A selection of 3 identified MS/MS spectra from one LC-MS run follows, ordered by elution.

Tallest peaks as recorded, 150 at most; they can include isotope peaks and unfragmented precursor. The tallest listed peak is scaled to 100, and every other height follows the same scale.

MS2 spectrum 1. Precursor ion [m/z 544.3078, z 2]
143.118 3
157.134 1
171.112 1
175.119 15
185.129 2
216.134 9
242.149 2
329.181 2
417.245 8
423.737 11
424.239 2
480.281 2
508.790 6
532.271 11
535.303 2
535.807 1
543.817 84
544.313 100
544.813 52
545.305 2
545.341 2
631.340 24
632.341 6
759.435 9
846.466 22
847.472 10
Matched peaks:
y1: 175.119
y3: 417.245
y4: 532.271
y5: 631.340
y6: 759.435
y7: 846.466
y7²⁺: 423.737
y8²⁺: 480.281
y9²⁺: 508.790
b3: 242.149
b4: 329.181
p-H2O²⁺: 535.303
p²⁺: 544.313
internal-GI-CO: 143.118
internal-GI: 171.112
internal-SK: 216.134
y7²⁺ M+1: 424.239
p-H2O²⁺ M+1: 535.807
p²⁺ M+1: 544.813
p²⁺ M+2: 545.305
y5 M+1: 632.341
y7 M+1: 847.472
Proposed sequence: AGISKVDIER
Est. probability: 99%
Measured neutral mass: 1086.601 Da

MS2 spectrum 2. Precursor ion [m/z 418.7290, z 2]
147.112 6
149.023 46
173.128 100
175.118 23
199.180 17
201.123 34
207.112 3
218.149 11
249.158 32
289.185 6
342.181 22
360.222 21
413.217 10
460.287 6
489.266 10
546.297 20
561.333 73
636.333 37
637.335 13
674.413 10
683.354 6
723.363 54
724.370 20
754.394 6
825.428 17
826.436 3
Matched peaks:
y1: 147.112
y2: 218.149
y3: 289.185
y4: 360.222
y5: 489.266
y6: 636.333
y7: 723.363
b2: 201.123
a2: 173.128
y6 M+1: 637.335
y7 M+1: 724.370
Proposed sequence: LSFEAAAK
Est. probability: 99%
Measured neutral mass: 835.443 Da

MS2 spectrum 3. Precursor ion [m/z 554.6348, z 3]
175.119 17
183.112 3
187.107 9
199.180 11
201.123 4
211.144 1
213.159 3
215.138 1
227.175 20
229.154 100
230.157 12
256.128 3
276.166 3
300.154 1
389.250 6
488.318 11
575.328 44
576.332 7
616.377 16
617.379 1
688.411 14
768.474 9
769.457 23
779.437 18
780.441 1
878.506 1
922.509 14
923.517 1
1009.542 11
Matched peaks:
y1: 175.119
y2: 276.166
y3: 389.250
y4: 488.318
y5: 616.377
y6: 779.437
y7: 878.506
b3: 300.154
a2: 201.123
y5 M+1: 617.379
y6 M+1: 780.441
Proposed sequence: LDAGELGQVYQVLTR
Est. probability: 99%
Measured neutral mass: 1660.883 Da

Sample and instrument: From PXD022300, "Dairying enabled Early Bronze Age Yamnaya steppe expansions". Sample conditions: organism: Homo sapiens; material: dental calculus (ancient). enzyme=trypsin. The data come from Q Exactive HF.